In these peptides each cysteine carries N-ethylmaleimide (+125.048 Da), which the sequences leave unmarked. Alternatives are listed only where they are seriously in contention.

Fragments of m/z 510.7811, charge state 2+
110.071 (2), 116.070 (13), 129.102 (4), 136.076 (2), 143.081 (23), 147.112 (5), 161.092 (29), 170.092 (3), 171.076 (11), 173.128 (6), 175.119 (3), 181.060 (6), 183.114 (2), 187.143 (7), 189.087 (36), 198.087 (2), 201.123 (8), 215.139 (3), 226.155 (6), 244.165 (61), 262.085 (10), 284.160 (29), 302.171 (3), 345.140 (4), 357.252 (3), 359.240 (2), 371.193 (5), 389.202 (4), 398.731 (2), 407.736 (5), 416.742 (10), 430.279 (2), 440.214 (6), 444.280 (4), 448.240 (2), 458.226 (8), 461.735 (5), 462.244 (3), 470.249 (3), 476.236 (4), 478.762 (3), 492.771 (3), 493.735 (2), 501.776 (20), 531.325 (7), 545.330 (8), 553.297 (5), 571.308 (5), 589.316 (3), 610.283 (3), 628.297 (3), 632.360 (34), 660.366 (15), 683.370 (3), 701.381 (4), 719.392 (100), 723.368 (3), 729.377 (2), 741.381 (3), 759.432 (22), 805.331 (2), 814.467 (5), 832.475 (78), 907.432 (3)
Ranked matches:
  STLSSTSIPK - secure, 99%
Theoretical neutral mass: 1019.5499 Da
Precursor mass error: -2.2 ppm
Explained intensity: 74%
Bond coverage: 8 of 9
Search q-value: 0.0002
Precursor neutral mass: 1019.548 Da
Residues the ladder does not order: S1-T2
Assigned peaks:
| m/z | ion |
|---|---|
| 129.102 | y1-H2O |
| 147.112 | y1 |
| 161.092 | a2 |
| 171.076 | b2-H2O |
| 173.128 | internal LS-CO |
| 183.114 | internal LS-H2O |
| 187.143 | internal TL-CO |
| 189.087 | b2 |
| 201.123 | internal LS |
| 215.139 | internal TL |
| 226.155 | y2-H2O |
| 244.165 | y2 |
| 284.160 | b3-H2O |
| 302.171 | b3 |
| 357.252 | y3 |
| 371.193 | b4-H2O |
| 389.202 | b4 |
| 407.736 | y8-H2O++ |
| 416.742 | y8++ |
| 444.280 | y4 |
| 448.240 | a5 |
| 458.226 | b5-H2O |
| 476.236 | b5 |
| 501.776 | prec-H2O++ |
| 545.330 | y5 |
| 632.360 | y6 |
| 701.381 | y7-H2O |
| 719.392 | y7 |
| 814.467 | y8-H2O |
| 832.475 | y8 |

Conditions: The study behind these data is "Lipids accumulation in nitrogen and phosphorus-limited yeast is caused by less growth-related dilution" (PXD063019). The study's record names Yarrowia lipolytica and Rhodotorula toruloides. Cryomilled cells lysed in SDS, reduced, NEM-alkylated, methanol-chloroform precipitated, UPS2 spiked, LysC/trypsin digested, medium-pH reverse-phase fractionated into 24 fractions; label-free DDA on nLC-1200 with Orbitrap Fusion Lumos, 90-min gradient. Recorded for this sample: strain: IFO0880; material: cells; method: label-free data-dependent acquisition, Orbitrap Fusion Lumos. The enzyme used for digestion was trypsin. Note that fragmentation was by HCD.